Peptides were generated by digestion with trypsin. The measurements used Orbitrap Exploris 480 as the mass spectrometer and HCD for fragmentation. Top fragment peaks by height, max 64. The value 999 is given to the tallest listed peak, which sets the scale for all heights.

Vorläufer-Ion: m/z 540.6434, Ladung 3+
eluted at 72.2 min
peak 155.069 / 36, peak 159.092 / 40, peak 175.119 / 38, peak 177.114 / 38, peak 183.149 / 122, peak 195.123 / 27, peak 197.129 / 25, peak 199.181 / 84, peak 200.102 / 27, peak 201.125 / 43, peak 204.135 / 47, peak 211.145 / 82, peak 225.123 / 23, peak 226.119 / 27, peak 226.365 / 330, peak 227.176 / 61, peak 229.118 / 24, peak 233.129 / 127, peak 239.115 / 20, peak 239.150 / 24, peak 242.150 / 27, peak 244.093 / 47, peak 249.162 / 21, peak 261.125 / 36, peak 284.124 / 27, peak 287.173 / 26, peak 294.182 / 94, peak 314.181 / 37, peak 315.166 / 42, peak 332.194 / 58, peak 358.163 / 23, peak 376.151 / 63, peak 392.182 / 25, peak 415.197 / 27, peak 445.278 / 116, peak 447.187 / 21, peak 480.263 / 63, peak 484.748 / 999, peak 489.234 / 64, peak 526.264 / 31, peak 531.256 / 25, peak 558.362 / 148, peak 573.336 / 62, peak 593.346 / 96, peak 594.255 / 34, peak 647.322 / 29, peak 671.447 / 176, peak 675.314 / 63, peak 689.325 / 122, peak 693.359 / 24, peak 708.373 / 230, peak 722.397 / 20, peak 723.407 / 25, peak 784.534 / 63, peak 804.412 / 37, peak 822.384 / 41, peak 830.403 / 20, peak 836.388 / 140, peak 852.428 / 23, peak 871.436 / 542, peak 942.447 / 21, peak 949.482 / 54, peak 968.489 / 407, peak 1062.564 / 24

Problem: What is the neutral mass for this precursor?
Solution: Computed: 1618.908 Da. Method: (m/z − 1.00728) × 3.

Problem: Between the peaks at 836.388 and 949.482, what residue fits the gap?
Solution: Observed difference: 113.094. Matching residue: leucine or isoleucine (L/I). Residue mass: 113.084.

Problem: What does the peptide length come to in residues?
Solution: 14 residues in total.

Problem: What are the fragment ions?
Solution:
mz,ion
204.14,y2+
332.19,y3+
445.28,y4+
558.36,y5+
671.45,y6+
784.53,y7+
526.26,b5+
689.33,b6+
836.39,b7+
949.48,b8+
1062.56,b9+
314.18,y3-H2O+
315.17,y3-NH3+
226.12,b2-NH3+

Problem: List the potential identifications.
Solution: NKPADYFILILQGK - near certain
Probably mixed in: LPYDLWFK (2+), giving b2+ 211.15, y2+ 294.18, y3+ 480.26, b4+ 489.23, y4+ 593.35, y5+ 708.37, y6+ 871.44, y7+ 968.49